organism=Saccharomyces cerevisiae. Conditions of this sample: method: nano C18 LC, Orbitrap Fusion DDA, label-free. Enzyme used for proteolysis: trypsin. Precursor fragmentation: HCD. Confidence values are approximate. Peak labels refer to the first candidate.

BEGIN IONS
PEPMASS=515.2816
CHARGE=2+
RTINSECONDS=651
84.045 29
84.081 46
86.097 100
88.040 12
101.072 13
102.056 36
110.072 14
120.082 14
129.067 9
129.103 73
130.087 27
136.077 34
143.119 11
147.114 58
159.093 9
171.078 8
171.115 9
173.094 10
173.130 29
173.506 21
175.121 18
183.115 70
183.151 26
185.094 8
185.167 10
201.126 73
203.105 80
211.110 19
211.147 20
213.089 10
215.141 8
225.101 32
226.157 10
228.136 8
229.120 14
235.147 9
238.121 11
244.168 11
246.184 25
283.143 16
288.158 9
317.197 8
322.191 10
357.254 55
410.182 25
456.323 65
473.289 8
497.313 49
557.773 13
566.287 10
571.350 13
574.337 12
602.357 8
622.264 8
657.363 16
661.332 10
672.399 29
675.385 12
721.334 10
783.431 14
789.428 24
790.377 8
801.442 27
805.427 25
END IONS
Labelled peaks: 147.114: y1, 246.184: y2, 456.323: y4, 571.350: y5, 672.399: y6, 801.442: y7, 229.120: b2, 129.103: y1-H2O, 130.087: y1-NH3, 783.431: y7-H2O, 211.110: b2-H2O, 102.056: a1, 201.126: a2, 84.045: imm E-H2O, 84.081: imm K-NH3, 86.097: imm L/I, 88.040: imm D
Putative peptide: EVETDPIVK
Confidence: confident, 99%
PTMs: none
Elemental formula: C45H76N10O17
Monoisotopic mass: 1028.5390 Da
Error: +9.4 ppm
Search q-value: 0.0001
Source protein: L-2-aminoadipate reductase (LYS2, P07702)
Location: 765-773
Organism: Saccharomyces cerevisiae
Neutral mass: 1028.549 Da